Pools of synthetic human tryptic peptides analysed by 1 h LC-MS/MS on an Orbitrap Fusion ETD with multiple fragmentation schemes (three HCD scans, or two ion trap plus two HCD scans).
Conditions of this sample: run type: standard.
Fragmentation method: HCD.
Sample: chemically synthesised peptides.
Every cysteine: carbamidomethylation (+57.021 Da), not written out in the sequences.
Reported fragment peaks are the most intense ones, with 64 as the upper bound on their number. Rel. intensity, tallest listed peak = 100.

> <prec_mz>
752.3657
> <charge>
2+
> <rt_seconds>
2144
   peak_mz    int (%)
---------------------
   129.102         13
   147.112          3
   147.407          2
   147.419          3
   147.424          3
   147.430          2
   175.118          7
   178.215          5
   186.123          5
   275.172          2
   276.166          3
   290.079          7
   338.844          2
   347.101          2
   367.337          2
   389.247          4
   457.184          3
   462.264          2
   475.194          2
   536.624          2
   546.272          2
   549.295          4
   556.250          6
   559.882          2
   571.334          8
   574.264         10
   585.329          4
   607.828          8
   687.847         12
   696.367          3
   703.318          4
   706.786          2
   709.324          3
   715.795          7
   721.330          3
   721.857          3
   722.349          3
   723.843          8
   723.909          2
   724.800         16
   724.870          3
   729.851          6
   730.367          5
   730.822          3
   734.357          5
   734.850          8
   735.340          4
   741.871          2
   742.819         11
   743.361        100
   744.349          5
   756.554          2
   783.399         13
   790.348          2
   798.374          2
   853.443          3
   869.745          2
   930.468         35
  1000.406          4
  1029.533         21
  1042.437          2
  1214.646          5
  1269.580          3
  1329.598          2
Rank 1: ECGKVFSFSSSLR (high)
Chemical formula: C65H102N18O21S
Share of listed intensity explained: 60%
Cleavages seen: 10 of 12
Precursor neutral mass: 1502.717 Da
Order taken from the database: S10-L12
Identified fragments: {"175.118": "y1", "186.123": "GK internal", "290.079": "b2", "347.101": "b3", "457.184": "b4-H2O", "462.264": "y4", "475.194": "b4", "546.272": "a5", "549.295": "y5", "556.250": "b5-H2O", "574.264": "b5", "607.828": "y11^2", "687.847": "y12^2", "696.367": "y6", "703.318": "b6-H2O", "721.330": "b6", "743.361": "precursor-H2O^2", "783.399": "y7", "790.348": "b7-H2O", "930.468": "y8", "1029.533": "y9", "1214.646": "y11", "1329.598": "b12"}